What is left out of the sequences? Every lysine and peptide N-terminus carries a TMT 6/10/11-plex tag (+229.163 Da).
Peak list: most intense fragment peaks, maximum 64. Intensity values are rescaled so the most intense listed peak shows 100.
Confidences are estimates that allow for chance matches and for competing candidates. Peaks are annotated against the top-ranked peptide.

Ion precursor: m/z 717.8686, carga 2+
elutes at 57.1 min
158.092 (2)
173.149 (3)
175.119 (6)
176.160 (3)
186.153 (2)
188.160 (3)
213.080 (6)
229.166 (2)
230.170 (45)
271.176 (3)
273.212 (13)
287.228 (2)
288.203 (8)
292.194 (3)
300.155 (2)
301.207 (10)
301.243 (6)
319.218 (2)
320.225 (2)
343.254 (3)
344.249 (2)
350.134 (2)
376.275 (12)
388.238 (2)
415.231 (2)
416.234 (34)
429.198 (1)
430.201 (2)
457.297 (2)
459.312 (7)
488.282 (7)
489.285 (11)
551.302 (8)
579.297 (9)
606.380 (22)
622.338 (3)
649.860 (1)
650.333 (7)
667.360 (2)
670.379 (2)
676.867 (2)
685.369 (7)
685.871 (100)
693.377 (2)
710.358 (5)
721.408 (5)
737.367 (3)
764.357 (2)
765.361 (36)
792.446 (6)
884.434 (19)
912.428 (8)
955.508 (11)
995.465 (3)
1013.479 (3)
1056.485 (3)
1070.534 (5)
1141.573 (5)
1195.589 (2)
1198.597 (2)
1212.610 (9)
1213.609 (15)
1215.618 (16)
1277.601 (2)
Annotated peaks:
  230.170 whole tag
  273.212 a1
  301.207 b1
  350.134 int. DYA
  376.275 y1
  388.238 a2
  416.234 b2
  459.312 y2-CH4SO
  551.302 a3
  579.297 b3
  606.380 y3-CH4SO
  622.338 a4
  650.333 b4
  670.379 y3
  685.871 precursor-CH4SO²⁺
  721.408 y4-CH4SO
  737.367 a5
  765.361 b5
  792.446 y5-CH4SO
  884.434 a6
  912.428 b6
  955.508 y6-CH4SO
  995.465 b7-CH4SO
  1070.534 y7-CH4SO
Peptide matches:
  ADYADFM(+15.99)K (firm)
Modified residues: oxidation on M7; Formula: C59[13C]8H101N11[15N]2O19S; Precursor error: -2.8 ppm; Backbone bonds with an ion: 7 of 7; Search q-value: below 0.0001; Residues whose order the peaks leave open: none

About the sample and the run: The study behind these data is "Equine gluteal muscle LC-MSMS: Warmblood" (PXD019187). Taxonomy: Equus caballus. Sample details: strain: Warmblood; material: gluteus medius muscle; mixed groups: myofibrillar myopathy and control horses in one TMT10 set; extract: RIPA buffer protein extract, tryptic peptides. Protein digestion was performed with trypsin. The instrument used was Q Exactive HF.